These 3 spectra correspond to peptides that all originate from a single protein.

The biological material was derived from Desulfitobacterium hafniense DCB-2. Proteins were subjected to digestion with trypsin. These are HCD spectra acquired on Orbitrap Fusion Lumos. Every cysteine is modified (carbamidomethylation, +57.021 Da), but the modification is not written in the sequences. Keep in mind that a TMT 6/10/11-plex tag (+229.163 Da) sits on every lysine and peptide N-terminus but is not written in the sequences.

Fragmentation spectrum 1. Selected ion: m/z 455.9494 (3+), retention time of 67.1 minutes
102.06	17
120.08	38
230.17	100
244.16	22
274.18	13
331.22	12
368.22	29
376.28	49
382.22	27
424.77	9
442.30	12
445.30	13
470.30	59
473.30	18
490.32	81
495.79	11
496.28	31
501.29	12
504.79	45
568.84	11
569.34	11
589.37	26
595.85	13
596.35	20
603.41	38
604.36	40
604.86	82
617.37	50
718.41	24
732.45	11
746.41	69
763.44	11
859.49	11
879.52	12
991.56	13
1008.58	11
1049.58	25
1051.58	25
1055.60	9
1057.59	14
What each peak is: 376.28 y1+ +K; 490.32 y2+ +N; 603.41 y3+ +L; 732.45 y4+ +E; 879.52 y5+ +F; 331.22 b1+ +T; 244.16 b2++ +R; 763.44 b4+ +FE; 382.22 b4++; 495.79 b6++ +LN; 473.30 y2-NH3+; 470.30 b2-NH3+; 617.37 b3-NH3+; 746.41 b4-NH3+; 859.49 b5-NH3+; 102.06 imm(E); 120.08 imm(F); 230.17 tag ion
Best match: TRFELNK (high, 99%)

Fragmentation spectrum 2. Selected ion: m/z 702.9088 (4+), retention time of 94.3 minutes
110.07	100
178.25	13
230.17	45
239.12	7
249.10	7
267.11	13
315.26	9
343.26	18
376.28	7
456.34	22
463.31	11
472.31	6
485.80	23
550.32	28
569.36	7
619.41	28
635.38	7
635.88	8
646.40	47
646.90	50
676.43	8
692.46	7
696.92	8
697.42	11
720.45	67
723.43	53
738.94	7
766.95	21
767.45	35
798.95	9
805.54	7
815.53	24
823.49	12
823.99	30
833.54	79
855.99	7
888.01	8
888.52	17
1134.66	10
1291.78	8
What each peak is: 376.28 y1+ +K; 463.31 y2+ +S; 723.43 y4+ +PY; 1291.78 y7+ +PNK; 646.40 y7++; 696.92 y8++ +T; 798.95 y10++ +GM[+15.9949]; 343.26 b1+ +I; 456.34 b2+ +I; 619.41 b3+ +Y; 720.45 b4+ +T; 833.54 b5+ +L; 485.80 b6++ +H; 550.32 b7++ +E; 635.38 b9++ +LG; 766.95 y10-CH4SO++; 815.53 b5-H2O+; 315.26 a1+; 692.46 a4+; 805.54 a5+; 239.12 int. HE-CO; 249.10 int. HE-H2O; 267.11 int. HE; 569.36 int. PNK; 110.07 imm(H); 230.17 tag ion; 635.88 b9++ isotope; 646.90 y7++ isotope; 697.42 y8++ isotope; 767.45 y10-CH4SO++ isotope
Best match: IIYTLHELGM[+15.9949]TPNKPYSK (high, 99%)

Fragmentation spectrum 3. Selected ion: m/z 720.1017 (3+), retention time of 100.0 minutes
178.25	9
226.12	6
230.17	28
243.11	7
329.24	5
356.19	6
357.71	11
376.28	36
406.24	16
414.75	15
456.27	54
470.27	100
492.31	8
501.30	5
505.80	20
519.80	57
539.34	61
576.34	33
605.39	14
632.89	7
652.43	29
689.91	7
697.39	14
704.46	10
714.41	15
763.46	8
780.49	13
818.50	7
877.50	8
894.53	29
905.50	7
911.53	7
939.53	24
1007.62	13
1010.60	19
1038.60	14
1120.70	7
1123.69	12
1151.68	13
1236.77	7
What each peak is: 376.28 y1+ +K; 539.34 y2+ +Y; 652.43 y3+ +L; 780.49 y4+ +Q; 894.53 y5+ +N; 1007.62 y6+ +L; 1120.70 y7+ +L; 501.30 b2+ +RD; 714.41 b4+ +VN; 357.71 b4++; 406.24 b5++ +P; 939.53 b6+ +Q; 470.27 b6++; 1038.60 b7+ +V; 519.80 b7++; 1151.68 b8+ +L; 576.34 b8++; 632.89 b9++ +L; 689.91 b10++ +N; 763.46 y4-NH3+; 877.50 y5-NH3+; 697.39 b4-NH3+; 911.53 a6+; 1010.60 a7+; 1123.69 a8+; 226.12 int. PQ; 243.11 int. NQ; 356.19 int. LNQ; 230.17 tag ion
Best match: RDVNPQVLLNQLYK (high, 99%)

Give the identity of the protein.
DNA gyrase subunit A (gyrA, B8FXX1).

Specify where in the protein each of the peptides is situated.
IIYTLHELGMTPNKPYSK (50-67), RDVNPQVLLNQLYK (311-324), TRFELNK (368-374).

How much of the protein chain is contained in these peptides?
5%, that is 39 of 828 residues.